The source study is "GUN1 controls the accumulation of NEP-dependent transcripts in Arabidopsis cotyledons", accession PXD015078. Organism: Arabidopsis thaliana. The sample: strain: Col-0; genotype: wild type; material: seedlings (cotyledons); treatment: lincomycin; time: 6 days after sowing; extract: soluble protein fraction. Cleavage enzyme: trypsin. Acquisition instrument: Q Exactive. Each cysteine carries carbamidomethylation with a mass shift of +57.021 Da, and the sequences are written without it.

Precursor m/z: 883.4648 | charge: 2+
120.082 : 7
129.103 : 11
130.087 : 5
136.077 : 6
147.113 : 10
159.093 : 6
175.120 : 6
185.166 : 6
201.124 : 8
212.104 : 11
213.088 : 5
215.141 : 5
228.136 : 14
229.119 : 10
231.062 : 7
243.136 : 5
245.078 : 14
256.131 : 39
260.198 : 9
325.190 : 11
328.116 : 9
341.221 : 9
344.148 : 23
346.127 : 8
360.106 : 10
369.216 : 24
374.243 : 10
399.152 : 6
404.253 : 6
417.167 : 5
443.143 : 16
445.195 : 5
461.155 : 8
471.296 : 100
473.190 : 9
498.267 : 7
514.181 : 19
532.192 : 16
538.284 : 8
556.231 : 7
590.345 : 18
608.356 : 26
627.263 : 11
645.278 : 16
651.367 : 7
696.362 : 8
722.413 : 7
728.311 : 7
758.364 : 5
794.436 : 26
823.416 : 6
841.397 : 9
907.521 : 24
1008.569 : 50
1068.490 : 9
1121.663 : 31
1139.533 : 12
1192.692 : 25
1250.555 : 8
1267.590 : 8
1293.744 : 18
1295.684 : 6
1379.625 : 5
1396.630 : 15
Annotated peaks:
147.113  y1 +K
260.198  y2 +L
374.243  y3 +N
471.296  y4 +P
608.356  y5 +H
794.436  y6 +W
907.521  y7 +L
1008.569  y8 +T
1121.663  y9 +L
1192.692  y10 +A
1293.744  y11 +T
229.119  b2 +ID
344.148  b3 +D
473.190  b4 +E
645.278  b6 +TA
758.364  b7 +L
129.103  y1-H2O
130.087  y1-NH3
556.231  b5-H2O
627.263  b6-H2O
841.397  b8-H2O
201.124  a2
445.195  a4
212.104  internal-PN
215.141  internal-LT
228.136  internal-NL
231.062  internal-DD
245.078  internal-DE
325.190  internal-PNL
328.116  internal-DET-H2O
346.127  internal-DET
360.106  internal-DDE
417.167  internal-DETA
461.155  internal-DDET
538.284  internal-TLWH
159.093  Imm-W
Likeliest peptide: IDDETALTLWHPNLK (near certain, 99%)
Formula: C80H124N20O25 | Calculated monoisotopic mass: 1764.9046 Da | Share of listed intensity explained: 66% | Cleavages seen: 13 of 14 | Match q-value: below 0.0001 | From protein: Probable fructokinase-1 (At2g31390, Q9SID0) | Residues: 214-228 | Protein's organism: Arabidopsis thaliana | Observed mass: 1764.915 Da | Order not shown by the fragments: I1-D2